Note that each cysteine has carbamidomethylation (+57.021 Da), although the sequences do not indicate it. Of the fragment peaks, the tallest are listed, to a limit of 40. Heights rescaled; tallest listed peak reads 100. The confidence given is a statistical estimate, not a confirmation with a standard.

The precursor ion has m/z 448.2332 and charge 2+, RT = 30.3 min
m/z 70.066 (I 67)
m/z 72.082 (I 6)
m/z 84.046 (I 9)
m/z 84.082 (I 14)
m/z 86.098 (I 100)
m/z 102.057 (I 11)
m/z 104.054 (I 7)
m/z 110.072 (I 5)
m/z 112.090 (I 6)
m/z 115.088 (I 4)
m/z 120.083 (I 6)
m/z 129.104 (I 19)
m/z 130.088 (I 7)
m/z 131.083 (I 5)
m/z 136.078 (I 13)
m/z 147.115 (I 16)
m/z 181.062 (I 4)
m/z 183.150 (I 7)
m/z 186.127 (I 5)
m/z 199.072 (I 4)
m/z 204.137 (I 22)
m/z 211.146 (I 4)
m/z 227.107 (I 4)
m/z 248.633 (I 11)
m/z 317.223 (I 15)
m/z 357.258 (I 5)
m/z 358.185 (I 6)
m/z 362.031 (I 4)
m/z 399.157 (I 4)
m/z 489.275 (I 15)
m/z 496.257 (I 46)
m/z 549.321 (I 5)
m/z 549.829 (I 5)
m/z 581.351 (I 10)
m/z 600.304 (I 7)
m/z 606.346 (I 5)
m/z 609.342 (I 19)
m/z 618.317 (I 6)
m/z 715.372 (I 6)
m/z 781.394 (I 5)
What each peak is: y4+ = 549.321, y5+ +G = 606.346, a2+ = 131.083, L/I immonium = 86.098, M immonium = 104.054, F immonium = 120.083
Best match: SAMGFLNR (45%); another sequence or form (55%)
Neutral mass: 894.452 Da

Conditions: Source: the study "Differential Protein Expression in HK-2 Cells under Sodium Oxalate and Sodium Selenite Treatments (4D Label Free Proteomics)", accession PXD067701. Source species: Homo sapiens. Recorded for this sample: strain: HK-2; material: cells; treatment: sodium oxalate. Digestion enzyme: trypsin. How were the spectra acquired? On Q Exactive, using HCD.